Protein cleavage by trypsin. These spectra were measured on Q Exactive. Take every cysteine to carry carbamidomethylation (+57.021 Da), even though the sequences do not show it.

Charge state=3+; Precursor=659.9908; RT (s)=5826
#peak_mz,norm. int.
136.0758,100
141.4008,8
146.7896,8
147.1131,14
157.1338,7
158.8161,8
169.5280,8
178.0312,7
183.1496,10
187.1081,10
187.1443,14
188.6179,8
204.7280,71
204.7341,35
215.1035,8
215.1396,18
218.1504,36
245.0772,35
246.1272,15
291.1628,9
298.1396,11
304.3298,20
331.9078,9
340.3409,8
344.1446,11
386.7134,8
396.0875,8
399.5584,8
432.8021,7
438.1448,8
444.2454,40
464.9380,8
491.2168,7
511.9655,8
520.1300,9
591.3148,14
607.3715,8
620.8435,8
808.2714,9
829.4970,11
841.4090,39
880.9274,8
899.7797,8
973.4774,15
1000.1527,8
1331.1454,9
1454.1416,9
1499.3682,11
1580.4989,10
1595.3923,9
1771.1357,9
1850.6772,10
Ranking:
1) VDELSVMTYVSYFPEAK (90%)
Mods: none
Chemical formula: C91H136N18O29S
Precursor mass error: +3.3 ppm
Measured neutral mass: 1976.951 Da
Residues whose order the peaks leave open: V1-D2, L4-V10, S11-Y12, P14-E15
Peak identities: imm(Y) at 136.0758 | y1+ at 147.1131 | a2+ at 187.1081 | b2+ at 215.1035 | y2+ at 218.1504 | int. PEA at 298.1396 | b3+ at 344.1446 | y4+ at 444.2454 | y5+ at 591.3148 | y7+ at 841.4090